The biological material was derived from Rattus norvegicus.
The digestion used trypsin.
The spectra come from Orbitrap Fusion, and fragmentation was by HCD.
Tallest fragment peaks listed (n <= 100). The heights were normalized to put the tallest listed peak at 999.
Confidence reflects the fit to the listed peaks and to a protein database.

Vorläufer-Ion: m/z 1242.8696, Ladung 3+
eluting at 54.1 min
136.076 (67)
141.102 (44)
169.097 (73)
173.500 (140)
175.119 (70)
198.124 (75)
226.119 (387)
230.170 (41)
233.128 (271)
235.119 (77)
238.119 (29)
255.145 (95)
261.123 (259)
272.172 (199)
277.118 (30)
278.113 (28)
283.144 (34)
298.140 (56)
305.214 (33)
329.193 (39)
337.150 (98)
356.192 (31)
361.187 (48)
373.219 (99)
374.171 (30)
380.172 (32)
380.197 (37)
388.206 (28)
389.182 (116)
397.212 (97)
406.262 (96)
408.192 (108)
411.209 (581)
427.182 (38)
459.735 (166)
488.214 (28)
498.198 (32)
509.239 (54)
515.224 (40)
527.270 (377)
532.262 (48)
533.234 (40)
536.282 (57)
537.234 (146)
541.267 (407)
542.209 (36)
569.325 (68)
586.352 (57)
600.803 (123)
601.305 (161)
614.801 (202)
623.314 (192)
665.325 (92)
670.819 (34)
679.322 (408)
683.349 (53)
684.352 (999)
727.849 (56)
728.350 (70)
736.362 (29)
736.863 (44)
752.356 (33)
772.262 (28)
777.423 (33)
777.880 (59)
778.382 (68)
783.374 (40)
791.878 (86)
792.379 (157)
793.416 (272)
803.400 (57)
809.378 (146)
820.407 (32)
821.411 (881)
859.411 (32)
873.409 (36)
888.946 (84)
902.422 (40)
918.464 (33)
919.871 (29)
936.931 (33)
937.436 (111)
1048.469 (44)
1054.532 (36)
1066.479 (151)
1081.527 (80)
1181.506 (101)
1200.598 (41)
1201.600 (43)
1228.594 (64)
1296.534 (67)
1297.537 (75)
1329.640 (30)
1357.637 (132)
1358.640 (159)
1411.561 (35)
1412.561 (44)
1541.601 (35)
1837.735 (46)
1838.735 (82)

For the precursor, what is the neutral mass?
Computed: 3725.587 Da. Method: (m/z − 1.00728) × 3.

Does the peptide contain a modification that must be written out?
Yes, it has a TMTpro tag on the N-terminus.

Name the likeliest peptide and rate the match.
#1 (tmtpro)-TYDHPYFEPQYGSPAEEDDDEQGESYTPR (near certain)

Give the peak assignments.
y1: 175.119
y2: 272.172
y3: 373.219
y4: 536.282
y5: 623.314
y6: 752.356
y7: 809.378
y8: 937.436
y9: 1066.479
y10: 1181.506
y11: 1296.534
y12: 1411.561
y16: 1837.735
b1: 406.262
b2: 569.325
b3: 684.352
b4: 821.411
b4++: 411.209
b5: 918.464
b5++: 459.735
b6: 1081.527
b6++: 541.267
b7: 1228.594
b7++: 614.801
b8: 1357.637
b8++: 679.322
b9++: 727.849
b10++: 791.878
b11++: 873.409
y2-NH3: 255.145
y3-NH3: 356.192
y9-H2O: 1048.469
b4-H2O: 803.400
b6-H2O++: 532.262
b13-NH3++: 936.931
a4: 793.416
a7: 1200.598
a8: 1329.640
int PA-CO: 141.102
int PA: 169.097
int PQ-CO: 198.124
int PQ: 226.119
int PY-CO: 233.128
int HP: 235.119
int PY: 261.123
int FE: 277.118
int PAE: 298.140
int FEP: 374.171
int PQY: 389.182
int PYF: 408.192
int PAEE: 427.182
int PQYGS: 533.234
int PYFE: 537.234
int PAEED: 542.209
immonium Y: 136.076
whole tag: 305.214
b9++ 13C: 728.350
b10++ 13C: 792.379
a7 13C: 1201.600
y11 13C: 1297.537
b8 13C: 1358.640
y12 13C: 1412.561
y16 13C: 1838.735

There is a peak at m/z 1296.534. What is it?
Peak at m/z 1296.534, assigned y11: the last 11 residues (DDEQGESYTPR), charge 1+.